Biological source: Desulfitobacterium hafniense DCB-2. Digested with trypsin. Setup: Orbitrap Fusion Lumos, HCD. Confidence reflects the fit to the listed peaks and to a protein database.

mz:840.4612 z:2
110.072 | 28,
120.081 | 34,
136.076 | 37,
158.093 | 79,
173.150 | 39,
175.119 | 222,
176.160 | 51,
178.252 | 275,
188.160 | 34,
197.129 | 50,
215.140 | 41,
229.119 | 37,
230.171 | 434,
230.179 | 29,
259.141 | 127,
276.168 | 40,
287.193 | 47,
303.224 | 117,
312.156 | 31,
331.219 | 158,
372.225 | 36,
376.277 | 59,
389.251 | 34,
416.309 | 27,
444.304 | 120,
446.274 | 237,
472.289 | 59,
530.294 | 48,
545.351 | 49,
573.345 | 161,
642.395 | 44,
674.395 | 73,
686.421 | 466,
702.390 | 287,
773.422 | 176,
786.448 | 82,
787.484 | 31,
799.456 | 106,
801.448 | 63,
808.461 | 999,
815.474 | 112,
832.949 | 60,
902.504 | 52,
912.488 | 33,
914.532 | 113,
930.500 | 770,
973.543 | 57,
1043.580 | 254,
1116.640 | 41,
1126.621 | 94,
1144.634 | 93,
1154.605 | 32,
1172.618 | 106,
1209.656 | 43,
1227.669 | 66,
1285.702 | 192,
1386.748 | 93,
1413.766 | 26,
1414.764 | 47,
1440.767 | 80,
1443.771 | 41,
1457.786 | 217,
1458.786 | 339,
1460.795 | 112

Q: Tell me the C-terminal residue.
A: Arginine, written R.

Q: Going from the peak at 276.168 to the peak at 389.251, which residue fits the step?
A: They sit 113.083 apart, and that matches leucine or isoleucine (L/I) (residue mass 113.084).

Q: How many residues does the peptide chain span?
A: A total of 12 residues.

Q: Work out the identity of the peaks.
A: 158.093: y(1)-NH3 | 175.119: y(1) | 230.171: tag ion | 259.141: y(2)-NH3 | 276.168: y(2) | 303.224: a(1) | 331.219: b(1) | 372.225: y(3)-NH3 | 389.251: y(3) | 416.309: a(2) | 444.304: b(2) | 472.289: y(4)-CH4SO | 545.351: a(3) | 573.345: b(3) | 674.395: a(4) | 686.421: y(6)-CH4SO | 702.390: b(4) | 787.484: a(5) | 801.448: y(7)-CH4SO | 808.461: prec-CH4SO^2 | 815.474: b(5) | 902.504: a(6) | 912.488: b(6)-H2O | 914.532: y(8)-CH4SO | 930.500: b(6) | 1043.580: b(7) | 1116.640: a(8) | 1126.621: b(8)-H2O | 1144.634: b(8) | 1172.618: y(10)-CH4SO | 1227.669: b(9)-CH4SO | 1285.702: y(11)-CH4SO | 1386.748: b(10)-H2O

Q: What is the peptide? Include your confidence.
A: [TMT6plex]-TLEELDLTM[Oxidation]LTR
Conf.: 0.99

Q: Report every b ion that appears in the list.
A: b1, b2, b3, b4, b5, b6, b7 and b8.

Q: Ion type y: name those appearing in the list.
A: y1, y2 and y3.